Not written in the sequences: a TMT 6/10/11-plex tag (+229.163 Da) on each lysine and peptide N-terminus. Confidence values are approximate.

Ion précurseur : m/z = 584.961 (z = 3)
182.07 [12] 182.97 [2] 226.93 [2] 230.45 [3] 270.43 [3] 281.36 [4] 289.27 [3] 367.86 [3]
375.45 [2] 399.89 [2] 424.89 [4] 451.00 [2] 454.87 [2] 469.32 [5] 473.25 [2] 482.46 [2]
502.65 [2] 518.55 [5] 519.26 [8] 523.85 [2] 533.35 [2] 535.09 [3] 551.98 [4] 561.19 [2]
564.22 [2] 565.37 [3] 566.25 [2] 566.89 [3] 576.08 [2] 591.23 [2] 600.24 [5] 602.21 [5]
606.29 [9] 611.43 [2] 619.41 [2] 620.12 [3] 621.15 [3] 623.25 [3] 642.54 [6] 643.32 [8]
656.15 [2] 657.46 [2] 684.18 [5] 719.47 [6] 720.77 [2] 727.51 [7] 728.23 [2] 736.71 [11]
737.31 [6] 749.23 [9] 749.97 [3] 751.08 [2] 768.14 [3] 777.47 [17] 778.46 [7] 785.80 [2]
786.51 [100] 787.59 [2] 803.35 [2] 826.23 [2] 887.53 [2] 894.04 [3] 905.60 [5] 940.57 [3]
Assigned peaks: 182.07 [y1], 469.32 [y4], 602.21 [b4], 606.29 [y5], 643.32 [b10++], 719.47 [y6], 736.71 [b12++], 749.23 [b5], 777.47 [b13-H2O++], 786.51 [b13++], 905.60 [y8]
Proposed sequence: GDAEFVDAIHTSVY
Probability: 0.99
Mods: only the fixed ones; Calculated monoisotopic mass: 1751.8569 Da; Bond coverage: 8 of 13; Specificity: one end was not made by the enzyme; Order not shown by the fragments: G1-E4, D7-A8, T11-S12

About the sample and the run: The sample originates from Drosophila melanogaster. Proteolysis: trypsin. Spectrometer: Orbitrap Fusion. Fragment masses are of low resolution, good to about 0.5 m/z.